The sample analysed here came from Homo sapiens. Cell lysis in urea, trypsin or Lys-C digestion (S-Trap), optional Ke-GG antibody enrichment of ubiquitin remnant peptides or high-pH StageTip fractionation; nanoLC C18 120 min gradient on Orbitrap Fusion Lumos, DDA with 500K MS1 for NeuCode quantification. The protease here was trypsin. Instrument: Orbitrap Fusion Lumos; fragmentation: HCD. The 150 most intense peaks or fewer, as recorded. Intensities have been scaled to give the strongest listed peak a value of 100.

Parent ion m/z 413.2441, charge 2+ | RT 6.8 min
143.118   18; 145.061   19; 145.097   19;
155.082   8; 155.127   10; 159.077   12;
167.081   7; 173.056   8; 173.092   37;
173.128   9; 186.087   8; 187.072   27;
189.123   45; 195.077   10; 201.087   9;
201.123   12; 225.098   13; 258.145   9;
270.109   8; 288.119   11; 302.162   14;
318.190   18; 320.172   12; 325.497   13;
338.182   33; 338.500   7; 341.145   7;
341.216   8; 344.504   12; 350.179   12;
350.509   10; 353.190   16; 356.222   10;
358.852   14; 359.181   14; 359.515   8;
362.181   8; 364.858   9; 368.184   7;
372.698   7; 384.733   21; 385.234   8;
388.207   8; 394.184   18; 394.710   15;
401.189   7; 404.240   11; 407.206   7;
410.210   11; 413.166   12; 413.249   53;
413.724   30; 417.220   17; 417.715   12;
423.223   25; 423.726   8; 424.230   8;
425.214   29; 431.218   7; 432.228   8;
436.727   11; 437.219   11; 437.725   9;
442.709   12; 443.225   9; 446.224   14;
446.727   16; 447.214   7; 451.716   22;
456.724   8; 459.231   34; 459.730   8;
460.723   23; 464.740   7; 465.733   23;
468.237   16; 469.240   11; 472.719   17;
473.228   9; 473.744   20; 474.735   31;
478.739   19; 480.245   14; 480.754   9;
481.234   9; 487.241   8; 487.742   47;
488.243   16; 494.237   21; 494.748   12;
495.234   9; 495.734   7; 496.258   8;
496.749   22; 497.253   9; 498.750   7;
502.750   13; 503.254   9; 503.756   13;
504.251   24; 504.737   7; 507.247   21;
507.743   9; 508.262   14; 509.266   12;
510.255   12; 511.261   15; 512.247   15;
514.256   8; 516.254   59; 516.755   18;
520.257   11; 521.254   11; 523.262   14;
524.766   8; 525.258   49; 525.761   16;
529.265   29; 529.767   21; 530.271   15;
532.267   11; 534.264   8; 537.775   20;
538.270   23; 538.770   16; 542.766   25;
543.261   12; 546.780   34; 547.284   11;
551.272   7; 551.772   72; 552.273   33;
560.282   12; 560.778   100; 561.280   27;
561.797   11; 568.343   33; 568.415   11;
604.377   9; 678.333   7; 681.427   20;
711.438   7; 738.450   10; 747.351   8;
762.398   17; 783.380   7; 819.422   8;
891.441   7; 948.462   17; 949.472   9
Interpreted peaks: 155.127 -> y1, 173.128 -> a2, 201.123 -> b2, 258.145 -> b3, 318.190 -> y2, 404.240 -> p-18^2, 568.343 -> y4, 738.450 -> y6
Proposed peptide: SLGK[Label:13C(6)15N(2)]NYK[Label:13C(6)15N(2)] (confidence 0.70)
Neutral mass: 824.474 Da